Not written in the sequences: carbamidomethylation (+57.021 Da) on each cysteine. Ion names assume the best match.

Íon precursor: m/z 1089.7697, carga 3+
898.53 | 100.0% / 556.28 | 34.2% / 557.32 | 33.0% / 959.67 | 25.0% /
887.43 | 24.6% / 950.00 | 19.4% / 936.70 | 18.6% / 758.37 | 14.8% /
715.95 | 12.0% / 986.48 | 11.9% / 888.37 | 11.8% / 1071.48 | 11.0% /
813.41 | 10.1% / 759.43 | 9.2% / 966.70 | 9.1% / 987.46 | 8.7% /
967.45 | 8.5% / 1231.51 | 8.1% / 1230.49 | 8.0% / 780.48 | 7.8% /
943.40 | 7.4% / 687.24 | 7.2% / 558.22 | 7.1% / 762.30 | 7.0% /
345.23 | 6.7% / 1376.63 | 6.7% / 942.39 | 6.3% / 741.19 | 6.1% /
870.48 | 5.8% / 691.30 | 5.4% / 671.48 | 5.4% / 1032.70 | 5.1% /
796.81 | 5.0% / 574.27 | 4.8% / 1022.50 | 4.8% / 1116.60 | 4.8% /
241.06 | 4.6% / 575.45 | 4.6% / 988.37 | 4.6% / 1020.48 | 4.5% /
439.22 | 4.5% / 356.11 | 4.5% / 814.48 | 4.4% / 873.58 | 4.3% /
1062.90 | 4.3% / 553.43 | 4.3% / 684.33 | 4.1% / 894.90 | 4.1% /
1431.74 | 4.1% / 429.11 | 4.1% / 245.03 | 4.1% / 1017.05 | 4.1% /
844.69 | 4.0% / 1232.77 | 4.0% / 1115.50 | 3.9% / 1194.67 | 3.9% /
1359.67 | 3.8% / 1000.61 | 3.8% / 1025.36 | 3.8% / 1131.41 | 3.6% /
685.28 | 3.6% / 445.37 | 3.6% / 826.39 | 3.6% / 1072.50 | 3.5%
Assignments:
y3	345.23
y5	556.28
y7	758.37
y8	887.43
y9	986.48
y10	1115.50
y11	1230.49
y12	1359.67
y8-NH3	870.48
y7 isotope	759.43
y8 isotope	888.37
y9 isotope	987.46
Sequence: GYPPKDDMEEEEDDEEEDEVESDPNGIR
Confidence: fairly confident, 90%
Mass error: +1.0 ppm | Explained intensity: 24% | Cleavages seen: 8 of 27 | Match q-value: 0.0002 | Species: Arabidopsis thaliana | Order taken from the database: G1-E16, S22-D23, P24-N25, G26-R28

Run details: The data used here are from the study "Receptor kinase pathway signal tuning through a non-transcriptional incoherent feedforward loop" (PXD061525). The material is from Arabidopsis thaliana. The sample: treatment: CLE45 peptide; material: roots; dose: 20 nM; time: 3 h treatment; extract: anti-GFP immunoprecipitate, gel lane 15-250 kDa. Enzymatic digestion was performed using trypsin. MS used: Orbitrap Fusion. Fragment tolerance: 0.5 m/z.